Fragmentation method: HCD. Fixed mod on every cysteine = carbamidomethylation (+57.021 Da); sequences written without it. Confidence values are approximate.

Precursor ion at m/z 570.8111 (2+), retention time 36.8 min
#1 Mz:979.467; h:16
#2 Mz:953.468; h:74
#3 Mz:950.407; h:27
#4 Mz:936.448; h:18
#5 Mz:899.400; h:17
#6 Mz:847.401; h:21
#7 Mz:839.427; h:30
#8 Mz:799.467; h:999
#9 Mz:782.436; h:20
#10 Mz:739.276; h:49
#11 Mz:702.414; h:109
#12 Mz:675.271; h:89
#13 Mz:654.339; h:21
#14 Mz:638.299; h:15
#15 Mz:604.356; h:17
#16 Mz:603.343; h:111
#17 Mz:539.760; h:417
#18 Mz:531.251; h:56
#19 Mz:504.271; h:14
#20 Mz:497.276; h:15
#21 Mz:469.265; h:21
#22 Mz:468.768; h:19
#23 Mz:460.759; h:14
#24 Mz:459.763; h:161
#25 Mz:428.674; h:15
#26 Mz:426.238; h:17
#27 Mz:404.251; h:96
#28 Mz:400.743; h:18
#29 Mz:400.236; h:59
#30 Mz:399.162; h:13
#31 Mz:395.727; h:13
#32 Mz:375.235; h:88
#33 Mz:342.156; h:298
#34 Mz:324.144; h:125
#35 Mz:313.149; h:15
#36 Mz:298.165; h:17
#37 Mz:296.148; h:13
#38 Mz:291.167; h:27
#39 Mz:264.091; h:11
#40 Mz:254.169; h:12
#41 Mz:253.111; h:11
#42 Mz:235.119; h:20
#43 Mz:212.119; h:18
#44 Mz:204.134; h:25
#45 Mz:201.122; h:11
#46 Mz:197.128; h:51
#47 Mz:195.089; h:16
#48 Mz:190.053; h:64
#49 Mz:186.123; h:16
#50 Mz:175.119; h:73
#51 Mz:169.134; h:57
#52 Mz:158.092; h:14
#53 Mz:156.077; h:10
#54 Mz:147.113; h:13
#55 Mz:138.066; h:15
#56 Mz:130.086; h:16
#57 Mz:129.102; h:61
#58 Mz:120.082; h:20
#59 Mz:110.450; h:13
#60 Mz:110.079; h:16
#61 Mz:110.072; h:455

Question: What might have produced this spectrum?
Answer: FGHPVVESLR (99%)

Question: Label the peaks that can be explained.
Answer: imm H = 110.072, imm F = 120.082, y1-NH3 = 158.092, int PV-CO = 169.134, y1 = 175.119, int GH = 195.089, int PV = 197.128, int SL = 201.122, int HP = 235.119, b3-H2O = 324.144, b3 = 342.156, y3 = 375.235, y7++ = 400.236, y8-H2O++ = 459.763, y8++ = 468.768, y8++ isotope = 469.265, y9++ = 497.276, y4 = 504.271, y5 = 603.343, y6 = 702.414, y7-NH3 = 782.436, y7 = 799.467